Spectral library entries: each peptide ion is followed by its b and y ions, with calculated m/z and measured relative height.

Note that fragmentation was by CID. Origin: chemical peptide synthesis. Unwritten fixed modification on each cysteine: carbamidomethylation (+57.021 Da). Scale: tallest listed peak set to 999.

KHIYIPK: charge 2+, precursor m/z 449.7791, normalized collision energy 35
147.113 48 y1+
244.166 109 y2+
266.161 35 b2+
317.202 17 y5++
328.200 19 b5++
357.250 50 y3+
376.726 40 b6++
379.245 63 b3+
385.732 999 y6++
520.313 77 y4+
542.309 44 b4+
633.397 113 y5+
655.393 139 b5+
752.445 94 b6+
770.456 392 y6+

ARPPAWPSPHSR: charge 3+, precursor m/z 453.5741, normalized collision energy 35
175.119 40 y1+
200.109 54 y3++
228.146 113 b2+
247.148 4 b5++
248.635 98 y4++
262.151 24 y2+
292.151 15 y5++
325.198 26 b3+
340.677 930 y6++
388.714 144 b7++
399.210 51 y3+
422.251 12 b4+
432.230 253 b8++
433.717 155 y7++
469.236 6 y8++
480.756 2 b9++
493.288 350 b5+
496.263 345 y4+
517.762 22 y9++
566.288 999 y10++
583.295 122 y5+
592.802 75 b11++
644.339 24 y11++
679.367 508 b6+
680.347 712 y6+
776.420 3 b7+
863.452 29 b8+
866.427 5 y7+
1097.564 3 b10+

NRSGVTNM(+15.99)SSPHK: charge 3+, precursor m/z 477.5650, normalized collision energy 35
147.113 48 y1+
208.106 5 b4++
278.148 34 y5++
284.172 27 y2+
308.164 75 b6++
351.666 79 y6++
358.183 31 b3+
365.186 27 b7++
381.224 103 y3+
408.687 100 y7++
415.205 51 b4+
438.703 537 b8++
459.211 650 y8++
468.257 999 y4+
482.219 60 b9++
508.745 81 y9++
514.273 351 b5+
525.735 79 b10++
537.256 114 y10++
555.289 384 y5+
615.321 129 b6+
642.791 308 b12++
658.822 10 y12++
702.324 104 y6+
729.364 71 b7+
816.367 39 y7+
876.399 63 b8+

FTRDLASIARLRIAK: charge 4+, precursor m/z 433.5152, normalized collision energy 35
147.113 5 y1+
163.117 1 y4+++
166.121 3 y3++
200.811 26 y5+++
203.116 6 b3++
218.150 2 y2+
244.171 2 y4++
249.123 11 b2+
260.629 63 b4++
314.219 8 y8+++
317.171 27 b5++
331.234 7 y3+
343.229 116 y9+++
352.690 15 b6++
366.908 76 y10+++
378.764 5 y6++
396.206 6 b7++
404.603 156 y11+++
405.224 156 b3+
414.282 120 y7++
415.575 30 b11+++
442.945 2 y12+++
452.748 39 b8++
467.609 15 b12+++
470.824 104 y8++
487.335 7 y4+
488.267 2 b9++
494.979 213 y13+++
514.340 553 y9++
520.251 150 b4+
528.662 999 y14+++
528.983 999 b14+++
549.859 277 y10++
600.419 14 y5+
606.401 41 y11++
622.859 5 b11++
633.336 82 b5+
663.914 5 y12++
704.373 33 b6+
756.520 1 y6+
757.452 1 b13++
791.405 7 b7+
792.489 2 y14++
827.557 1 y7+

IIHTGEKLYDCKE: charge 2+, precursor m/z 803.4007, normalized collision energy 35
227.175 8 b2+
276.155 69 y2+
326.177 2 b6++
364.234 162 b3+
390.224 4 b7++
414.184 6 y6++
436.186 531 y3+
465.282 89 b4+
478.231 10 y7++
522.303 26 b5+
528.298 21 b9++
551.213 157 y4+
571.263 19 y9++
621.787 26 y10++
651.346 133 b6+
665.827 82 b11++
690.317 617 y11++
714.276 172 y5+
729.874 999 b12++
746.859 71 y12++
779.441 120 b7+
827.360 115 y6+
892.525 102 b8+
955.455 144 y7+
1055.588 243 b9+
1084.498 46 y8+
1141.519 262 y9+
1170.615 895 b10+
1242.567 279 y10+
1330.646 118 b11+
1379.626 70 y11+
1458.741 3 b12+